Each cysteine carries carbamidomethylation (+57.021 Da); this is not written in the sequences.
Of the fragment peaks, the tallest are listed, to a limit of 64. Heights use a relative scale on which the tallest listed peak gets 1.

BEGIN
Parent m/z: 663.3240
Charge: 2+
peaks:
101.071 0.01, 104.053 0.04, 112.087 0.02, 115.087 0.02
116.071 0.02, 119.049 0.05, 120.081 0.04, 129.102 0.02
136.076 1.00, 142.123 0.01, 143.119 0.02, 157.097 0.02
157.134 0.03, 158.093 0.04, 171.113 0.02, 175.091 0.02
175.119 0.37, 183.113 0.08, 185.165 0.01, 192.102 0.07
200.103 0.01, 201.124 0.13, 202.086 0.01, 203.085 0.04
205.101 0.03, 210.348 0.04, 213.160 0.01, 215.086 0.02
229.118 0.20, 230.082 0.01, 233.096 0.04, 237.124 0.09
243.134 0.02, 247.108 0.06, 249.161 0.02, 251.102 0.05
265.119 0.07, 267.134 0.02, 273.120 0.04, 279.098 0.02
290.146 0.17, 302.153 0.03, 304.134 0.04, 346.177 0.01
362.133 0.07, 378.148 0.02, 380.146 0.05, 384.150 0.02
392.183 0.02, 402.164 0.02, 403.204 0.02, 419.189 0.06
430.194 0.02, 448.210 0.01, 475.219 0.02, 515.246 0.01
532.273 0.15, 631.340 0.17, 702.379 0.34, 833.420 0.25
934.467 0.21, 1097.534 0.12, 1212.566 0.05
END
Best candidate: LDYTMAVIEDR
Estimated confidence: near certain, 99%
Modified residues: none | Chemical formula: C57H92N14O20S | Monoisotopic mass: 1324.6333 Da | Precursor error: +0.1 ppm | Intensity explained: 88% | Bond coverage: 10 of 10 | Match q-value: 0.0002 | Species: Cupriavidus necator | Residues whose order the peaks leave open: none
Matched peaks:
104.053 → M immonium
112.087 → R-NH3 immonium
136.076 → Y immonium
143.119 → int. AV-CO
158.093 → y1-NH3
171.113 → int. AV
175.091 → int. MA-CO
175.119 → y1
185.165 → int. VI-CO
201.124 → a2
203.085 → int. MA
205.101 → int. TM-CO
213.160 → int. VI
215.086 → int. TM-H2O
229.118 → b2
233.096 → int. TM
237.124 → int. YT-CO
243.134 → int. IE
247.108 → int. YT-H2O
251.102 → int. DY-CO
265.119 → int. YT
273.120 → y2-NH3
279.098 → int. DY
290.146 → y2
302.153 → int. MAV
304.134 → int. TMA
362.133 → int. DYT-H2O
380.146 → int. DYT
392.183 → b3
402.164 → y3-NH3
403.204 → int. TMAV
419.189 → y3
475.219 → b4-H2O
515.246 → y4-NH3
532.273 → y4
631.340 → y5
702.379 → y6
833.420 → y7
934.467 → y8
1097.534 → y9
1212.566 → y10

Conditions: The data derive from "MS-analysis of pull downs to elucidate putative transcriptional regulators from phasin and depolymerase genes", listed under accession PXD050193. Source organism: Cupriavidus necator H16. Sample details: strain: Re2058/pCB113 (derived from H16); material: promoter pull-down eluate from crude protein extract; medium: mineral salts medium with canola oil and urea; treatment: promoter DNA pull-down. The digesting enzyme was trypsin. Acquisition instrument: Q Exactive HF. Charge deconvolution was applied to those fragments whose charge was readable.